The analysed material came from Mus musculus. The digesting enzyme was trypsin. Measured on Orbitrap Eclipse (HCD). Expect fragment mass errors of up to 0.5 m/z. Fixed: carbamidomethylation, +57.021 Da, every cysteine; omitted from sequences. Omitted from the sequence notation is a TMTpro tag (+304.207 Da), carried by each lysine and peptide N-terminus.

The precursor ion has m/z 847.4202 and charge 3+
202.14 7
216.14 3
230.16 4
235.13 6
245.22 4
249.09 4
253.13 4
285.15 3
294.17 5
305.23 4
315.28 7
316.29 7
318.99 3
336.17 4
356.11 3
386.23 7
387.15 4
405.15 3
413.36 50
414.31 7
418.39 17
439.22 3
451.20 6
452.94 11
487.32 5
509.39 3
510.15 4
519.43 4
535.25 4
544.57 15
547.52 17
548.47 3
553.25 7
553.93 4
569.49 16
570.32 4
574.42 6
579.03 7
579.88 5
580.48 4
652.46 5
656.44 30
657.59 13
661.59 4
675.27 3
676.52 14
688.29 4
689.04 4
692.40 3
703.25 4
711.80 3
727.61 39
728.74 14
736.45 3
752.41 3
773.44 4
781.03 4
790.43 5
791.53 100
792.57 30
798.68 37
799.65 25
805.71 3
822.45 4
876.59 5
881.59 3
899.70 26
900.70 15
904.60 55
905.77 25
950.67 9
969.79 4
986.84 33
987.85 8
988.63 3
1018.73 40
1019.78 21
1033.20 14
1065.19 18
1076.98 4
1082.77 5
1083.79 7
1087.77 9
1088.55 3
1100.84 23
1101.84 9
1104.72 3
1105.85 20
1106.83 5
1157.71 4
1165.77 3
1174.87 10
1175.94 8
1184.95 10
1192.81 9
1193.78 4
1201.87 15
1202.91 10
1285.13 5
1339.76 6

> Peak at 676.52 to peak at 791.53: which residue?
A residue mass of 115.03, that of aspartate (D), matches the observed gap of 115.01.

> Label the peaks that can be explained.
mz,ion
316.29,y3 +PVT
413.36,y4 +P
569.49,y5 +R
656.44,y6 +S
727.61,y7 +A
798.68,y8 +A
899.70,y9 +T
1100.84,y11 +NS
1201.87,y12 +T
418.39,b1 +L
547.52,b2 +E
676.52,b3 +E
791.53,b4 +D
904.60,b5 +I
452.94,b5++
1018.73,b6 +N
1105.85,b7 +S
1192.81,b8 +S
1339.76,b9 +M[Oxidation]
1087.77,b7-H2O
1174.87,b8-H2O
519.43,a2
986.84,b16++ or y10
414.31,y4 isotope
548.47,b2 isotope
570.32,y5 isotope
657.59,y6 isotope
728.74,y7 isotope
792.57,b4 isotope
799.65,y8 isotope
900.70,y9 isotope
905.77,b5 isotope
1019.78,b6 isotope
1101.84,y11 isotope
1106.83,b7 isotope
1175.94,b8-H2O isotope
1193.78,b8 isotope
1202.91,y12 isotope

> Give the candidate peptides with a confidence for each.
1) LEEDINSSM[Oxidation]TNSTAASRPPVT: 0.99